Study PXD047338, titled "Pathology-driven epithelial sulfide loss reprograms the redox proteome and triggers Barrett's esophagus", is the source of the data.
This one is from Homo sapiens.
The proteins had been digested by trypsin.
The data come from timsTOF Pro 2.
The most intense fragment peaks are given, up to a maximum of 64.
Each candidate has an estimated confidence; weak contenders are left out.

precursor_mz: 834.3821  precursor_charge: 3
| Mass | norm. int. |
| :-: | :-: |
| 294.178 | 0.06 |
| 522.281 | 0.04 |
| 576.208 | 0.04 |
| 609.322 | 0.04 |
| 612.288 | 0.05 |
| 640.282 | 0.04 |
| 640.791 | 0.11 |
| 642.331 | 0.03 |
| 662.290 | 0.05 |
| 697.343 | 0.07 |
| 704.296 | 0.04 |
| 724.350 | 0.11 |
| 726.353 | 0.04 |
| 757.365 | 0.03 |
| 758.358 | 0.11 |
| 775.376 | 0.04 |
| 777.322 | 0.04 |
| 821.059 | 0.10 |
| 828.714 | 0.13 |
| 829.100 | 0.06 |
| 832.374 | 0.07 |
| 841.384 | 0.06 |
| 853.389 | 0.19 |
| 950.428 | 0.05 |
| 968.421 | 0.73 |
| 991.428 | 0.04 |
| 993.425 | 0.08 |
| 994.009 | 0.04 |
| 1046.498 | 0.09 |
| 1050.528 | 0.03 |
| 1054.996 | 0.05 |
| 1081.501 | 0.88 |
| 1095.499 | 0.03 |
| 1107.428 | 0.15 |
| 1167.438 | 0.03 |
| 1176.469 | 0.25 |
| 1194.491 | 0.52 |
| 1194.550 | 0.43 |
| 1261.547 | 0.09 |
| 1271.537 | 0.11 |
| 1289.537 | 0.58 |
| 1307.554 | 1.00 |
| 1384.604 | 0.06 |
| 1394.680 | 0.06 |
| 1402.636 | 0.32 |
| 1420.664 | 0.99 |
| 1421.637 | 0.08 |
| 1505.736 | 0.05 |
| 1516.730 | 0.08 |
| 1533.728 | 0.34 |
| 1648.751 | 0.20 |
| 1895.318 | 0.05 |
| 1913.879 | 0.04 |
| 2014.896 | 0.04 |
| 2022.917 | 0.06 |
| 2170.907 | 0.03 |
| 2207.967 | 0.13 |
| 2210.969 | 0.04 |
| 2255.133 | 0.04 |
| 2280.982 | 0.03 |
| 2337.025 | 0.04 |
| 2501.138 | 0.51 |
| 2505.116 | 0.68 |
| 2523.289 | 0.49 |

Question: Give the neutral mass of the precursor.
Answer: The neutral mass is 2500.124 Da, from (m/z − 1.00728) × 3.

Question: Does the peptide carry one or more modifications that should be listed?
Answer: Yes (oxidation on M6).

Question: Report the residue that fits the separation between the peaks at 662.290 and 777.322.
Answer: Observed difference: 115.032. Matching residue: aspartate (D). Residue mass: 115.027.

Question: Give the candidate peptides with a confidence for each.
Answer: SSRPSM[+15.9949]DSEGGSLLLDEDSEVFK - near certain

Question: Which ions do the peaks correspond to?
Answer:
y2	294.178
y5	609.322
b6	662.290
y6	724.350
y13(2+)	726.353
b15-H2O(2+)	758.358
b7	777.322
precursor-NH3(3+)	828.714
y7	853.389
y8-H2O	950.428
y8	968.421
y9	1081.501
b21-H2O(2+)	1095.499
b11	1107.428
b12-H2O	1176.469
b12	1194.491
b13-H2O	1289.537
b13	1307.554
y12	1394.680
b14-H2O	1402.636
b14	1420.664
b15	1533.728
b16	1648.751
b21	2207.967
b22-H2O	2337.025
precursor	2501.138

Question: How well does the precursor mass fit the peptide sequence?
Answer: The m/z calculates to 834.3831, so the error is -1.2 ppm.

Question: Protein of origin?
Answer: PDZ and LIM domain protein 2 (PDLIM2, Q96JY6), residues 202 to 224.